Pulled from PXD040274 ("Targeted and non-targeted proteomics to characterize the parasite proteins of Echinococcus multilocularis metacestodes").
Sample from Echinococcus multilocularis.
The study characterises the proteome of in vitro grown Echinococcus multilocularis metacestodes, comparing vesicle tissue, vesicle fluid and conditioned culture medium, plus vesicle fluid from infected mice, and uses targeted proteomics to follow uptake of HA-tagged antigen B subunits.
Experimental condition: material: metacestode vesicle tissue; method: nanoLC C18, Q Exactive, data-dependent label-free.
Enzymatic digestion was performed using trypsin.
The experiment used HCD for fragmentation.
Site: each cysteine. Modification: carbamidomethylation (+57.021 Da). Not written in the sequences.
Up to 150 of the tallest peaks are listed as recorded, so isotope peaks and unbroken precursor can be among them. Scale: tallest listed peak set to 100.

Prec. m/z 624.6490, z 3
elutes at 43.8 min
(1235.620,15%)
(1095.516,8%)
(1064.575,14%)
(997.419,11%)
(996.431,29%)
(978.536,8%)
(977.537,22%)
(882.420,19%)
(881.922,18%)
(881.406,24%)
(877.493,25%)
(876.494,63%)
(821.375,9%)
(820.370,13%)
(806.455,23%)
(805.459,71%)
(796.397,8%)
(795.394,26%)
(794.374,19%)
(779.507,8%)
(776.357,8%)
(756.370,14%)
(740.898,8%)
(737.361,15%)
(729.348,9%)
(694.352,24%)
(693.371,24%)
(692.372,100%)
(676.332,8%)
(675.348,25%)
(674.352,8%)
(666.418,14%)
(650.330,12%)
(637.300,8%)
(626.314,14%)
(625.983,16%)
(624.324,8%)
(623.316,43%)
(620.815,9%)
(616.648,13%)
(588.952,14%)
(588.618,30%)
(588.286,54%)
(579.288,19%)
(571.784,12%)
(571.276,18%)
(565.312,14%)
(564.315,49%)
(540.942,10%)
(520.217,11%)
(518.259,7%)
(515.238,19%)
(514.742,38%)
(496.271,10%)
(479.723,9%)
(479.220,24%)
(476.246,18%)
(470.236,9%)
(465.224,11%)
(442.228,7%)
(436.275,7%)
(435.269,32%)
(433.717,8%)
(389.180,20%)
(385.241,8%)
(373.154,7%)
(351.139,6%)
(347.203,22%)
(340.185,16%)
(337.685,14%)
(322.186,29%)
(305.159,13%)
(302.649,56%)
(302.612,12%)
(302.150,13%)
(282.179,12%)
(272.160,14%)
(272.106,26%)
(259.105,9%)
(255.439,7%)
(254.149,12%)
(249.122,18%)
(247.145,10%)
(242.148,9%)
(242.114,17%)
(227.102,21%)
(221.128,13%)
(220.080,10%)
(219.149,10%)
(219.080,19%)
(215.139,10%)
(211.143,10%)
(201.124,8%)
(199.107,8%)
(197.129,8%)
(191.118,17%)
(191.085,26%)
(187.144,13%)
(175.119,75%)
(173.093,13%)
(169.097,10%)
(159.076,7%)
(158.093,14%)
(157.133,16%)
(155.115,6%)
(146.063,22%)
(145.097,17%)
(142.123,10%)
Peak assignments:
y1 +R: 175.12
y2 +F: 322.19
y3 +L: 435.27
y4 +E: 564.32
y5 +Q: 692.37
y6 +I: 805.46
y7 +A: 876.49
y8 +T: 977.54
y9 +S: 1064.58
y11 +GN: 1235.62
b2 +MS: 219.08
b6: 637.30
b10: 996.43
y1-NH3: 158.09
y2-NH3: 305.16
y5-H2O: 674.35
y5-NH3: 675.35
y5-H2O++: 337.69
b3-H2O: 272.11
b4-H2O: 373.15
b5-H2O: 520.22
a2: 191.09
internal AT-CO: 145.10
internal SA: 159.08
internal AT: 173.09
internal FV-CO: 219.15
internal TF-CO: 221.13
internal IQ: 242.15
internal FV: 247.15
internal TF: 249.12
internal GNS: 259.11
internal AIQE: 442.23
internal QELF: 518.26
y3 isotope: 436.28
y5 isotope: 693.37
y6 isotope: 806.46
y7 isotope: 877.49
y8 isotope: 978.54
Candidate: MSATFVGNSTAIQELFR [99%]
Modified residues: none | Chemical formula: C82H130N22O26S | Intensity explained: 45% | Backbone bonds with an ion: 11 of 16 | From protein: Tubulin beta-2 chain (TUB-2, Q9NFZ6) | Observed mass: 1870.925 Da | Order not fixed by the main ion series: M1-S2, A3-V6, G7-N8